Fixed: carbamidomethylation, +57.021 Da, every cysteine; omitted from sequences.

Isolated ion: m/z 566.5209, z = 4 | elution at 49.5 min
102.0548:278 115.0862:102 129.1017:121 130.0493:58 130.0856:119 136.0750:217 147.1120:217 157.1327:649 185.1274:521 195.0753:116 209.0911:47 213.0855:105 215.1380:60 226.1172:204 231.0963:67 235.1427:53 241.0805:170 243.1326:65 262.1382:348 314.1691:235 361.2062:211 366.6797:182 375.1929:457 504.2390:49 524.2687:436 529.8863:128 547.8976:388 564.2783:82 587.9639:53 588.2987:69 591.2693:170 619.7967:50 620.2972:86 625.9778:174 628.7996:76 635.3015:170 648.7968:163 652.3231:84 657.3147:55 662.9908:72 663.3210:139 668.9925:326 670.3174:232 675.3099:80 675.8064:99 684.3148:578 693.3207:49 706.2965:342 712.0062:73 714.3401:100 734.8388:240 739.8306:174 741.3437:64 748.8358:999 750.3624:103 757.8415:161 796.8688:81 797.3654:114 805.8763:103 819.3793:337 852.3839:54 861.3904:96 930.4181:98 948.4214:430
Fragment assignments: 102.05: a1, 129.10: y1-H2O, 130.09: y1-NH3, 136.08: imm. Y, 147.11: y1, 226.12: PQ internal, 231.10: a2, 241.08: b2-H2O, 262.14: y2, 361.21: y3, 366.68: y6-NH3^2+, 375.19: y6^2+, 524.27: y4, 587.96: y16^3+, 588.30: y16^3+ isotope, 625.98: y17^3+, 635.30: y5-NH3, 648.80: b12-H2O^2+, 652.32: y5, 668.99: y18^3+, 684.31: b13-H2O^2+, 693.32: b13^2+, 712.01: y19^3+, 748.84: b14-H2O^2+, 757.84: b14^2+, 797.37: b15-H2O^2+, 861.39: y7-NH3
Peptide matches:
- EEENTVGRRGEGAEPQYVDK	99%
PTMs: none
Chemical formula: C93H147N29O37
Error: +1.4 ppm
Intensity explained: 51%
Protein match: Fructosamine-3-kinase (FN3K, Q9H479)
Organism: Homo sapiens
Neutral mass: 2262.054 Da
Residues whose order the peaks leave open: T5-A13

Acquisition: Derived from Homo sapiens. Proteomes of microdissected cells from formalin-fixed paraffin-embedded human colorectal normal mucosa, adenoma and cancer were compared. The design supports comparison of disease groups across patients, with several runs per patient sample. Sample conditions: material: colorectal tissue, microdissected cells (FFPE); clinical group: adenoma. The digestion used trypsin. The fragmentation method was HCD.